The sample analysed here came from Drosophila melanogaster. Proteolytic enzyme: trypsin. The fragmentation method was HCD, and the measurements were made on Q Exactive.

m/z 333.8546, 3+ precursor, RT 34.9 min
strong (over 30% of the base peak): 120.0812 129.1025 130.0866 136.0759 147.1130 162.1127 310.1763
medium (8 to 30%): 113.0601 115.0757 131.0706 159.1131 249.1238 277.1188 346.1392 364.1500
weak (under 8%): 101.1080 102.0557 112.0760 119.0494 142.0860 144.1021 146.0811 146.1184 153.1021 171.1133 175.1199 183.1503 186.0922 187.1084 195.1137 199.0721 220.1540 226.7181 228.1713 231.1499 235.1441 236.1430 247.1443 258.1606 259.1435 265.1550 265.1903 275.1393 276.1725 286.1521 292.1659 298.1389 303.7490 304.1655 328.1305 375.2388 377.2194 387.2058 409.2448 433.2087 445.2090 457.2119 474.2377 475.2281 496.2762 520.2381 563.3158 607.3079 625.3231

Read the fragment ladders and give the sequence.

The precursor ion at m/z 333.8546 carries charge 3+, so its neutral mass is 998.542 Da.

Take water plus a proton (19.018) as the start and read the y series from the C-terminus:
y1 147.1130: +128.0952 = K
y2 310.1763: +163.0633 = Y
y3 409.2448: +99.0685 = V
y4 496.2762: +87.0314 = S
y5 625.3231: +129.0469 = E
Difference between MH+ and the last y ion: 374.23 = residues not identified by this step

b ions, from the N-terminus, starting at a proton (1.007):
b2 228.1713: +227.1640 = tentatively K + V, order unknown
b3 375.2388: +147.0675 = F

These singly charged ions give only part of the sequence: <227.1640>FESVYK.

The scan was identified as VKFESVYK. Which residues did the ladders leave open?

The gap of 227.1640 is VK, calculated 227.163.
Calculated mass 998.544 Da; observed 998.542 Da.

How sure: 0.99
Ions assigned: 101.1080 is Imm-K, 102.0557 is Imm-E, 120.0812 is Imm-F, 129.1025 is y1-H2O, 130.0866 is y1-NH3, 136.0759 is Imm-Y, 147.1130 is y1, 159.1131 is internal SV-CO, 187.1084 is internal SV, 228.1713 is b2, 249.1238 is internal FE-CO, 276.1725 is internal KF, 277.1188 is internal FE, 292.1659 is y2-H2O, 310.1763 is y2, 346.1392 is internal FES-H2O, 364.1500 is internal FES, 375.2388 is b3, 409.2448 is y3, 496.2762 is y4, 607.3079 is y5-H2O, 625.3231 is y5